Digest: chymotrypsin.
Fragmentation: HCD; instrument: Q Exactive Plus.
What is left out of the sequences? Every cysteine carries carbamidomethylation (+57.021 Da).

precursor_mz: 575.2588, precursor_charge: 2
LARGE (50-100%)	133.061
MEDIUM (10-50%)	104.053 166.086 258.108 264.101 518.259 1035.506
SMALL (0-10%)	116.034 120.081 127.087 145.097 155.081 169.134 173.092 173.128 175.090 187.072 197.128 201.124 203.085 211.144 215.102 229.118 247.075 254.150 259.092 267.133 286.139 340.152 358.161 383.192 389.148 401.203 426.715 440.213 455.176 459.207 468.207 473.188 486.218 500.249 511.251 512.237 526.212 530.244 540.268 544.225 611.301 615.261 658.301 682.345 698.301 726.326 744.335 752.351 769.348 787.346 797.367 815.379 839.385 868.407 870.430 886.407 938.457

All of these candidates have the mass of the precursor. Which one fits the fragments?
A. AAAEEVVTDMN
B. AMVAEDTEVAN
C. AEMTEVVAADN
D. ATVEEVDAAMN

ATVEEVDAAMN (D).

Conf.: near certain
Annotated peaks: M immonium = 104.053 | y_1-17 = 116.034 | y_1 = 133.061 | a_2 = 145.097 | b_2-18 = 155.081 | b_2 = 173.092 | internal TV-28 = 173.128 | internal AM-28 = 175.090 | internal DA = 187.072 | internal TV = 201.124 | internal AM = 203.085 | internal VD = 215.102 | internal VE = 229.118 | y_2-17 = 247.075 | b_3-18 = 254.150 | internal DAA = 258.108 | internal EE = 259.092 | y_2 = 264.101 | internal VDA = 286.139 | internal VEE-18 = 340.152 | internal VEE = 358.161 | b_4-18 = 383.192 | y_4-17 = 389.148 | b_4 = 401.203 | internal TVEE = 459.207 | internal EEVD = 473.188 | b_5-18 = 512.237 | b_5 = 530.244 | b_6-18 = 611.301 | b_7-18 = 726.326 | b_7 = 744.335 | b_8-18 = 797.367 | b_8 = 815.379 | b_9-18 = 868.407 | b_9 = 886.407